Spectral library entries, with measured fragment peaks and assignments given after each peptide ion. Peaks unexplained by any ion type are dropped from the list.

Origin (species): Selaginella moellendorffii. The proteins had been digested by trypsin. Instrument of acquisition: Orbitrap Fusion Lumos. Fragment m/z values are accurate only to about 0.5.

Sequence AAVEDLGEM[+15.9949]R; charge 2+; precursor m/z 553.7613
242.3 3 b3+
311.2 9 y5++
322.2 3 y2+
343.3 3 a4+
371.3 3 b4+
451.1 9 y3+
483.0 35 y8++
486.4 6 b5+
508.3 27 y4+
509.5 8 y4+ isotope
545.1 100 precursor-H2O++
581.5 6 b6-H2O+
599.5 14 b6+
621.5 11 y5+
622.6 3 y5+ isotope
656.5 4 b7+
736.5 22 y6+
737.4 9 y6+ isotope
865.6 24 y7+
866.6 12 y7+ isotope
932.7 4 b9+
964.7 6 y8+
965.8 3 y8+ isotope
Assignment confidence: very high, 99%

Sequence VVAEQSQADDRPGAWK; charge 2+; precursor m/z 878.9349
558.6 12 y5+
586.6 10 a6+
714.7 37 y6+
715.7 21 y6+ isotope
780.0 41 y14++
829.6 100 y7+
944.7 15 y8+
1015.8 39 y9+
1016.8 14 y9+ isotope
1143.8 16 y10+
1199.8 43 b11+
1230.9 40 y11+
1425.0 14 b14+
1559.1 11 y14+
Assignment confidence: very high, 99%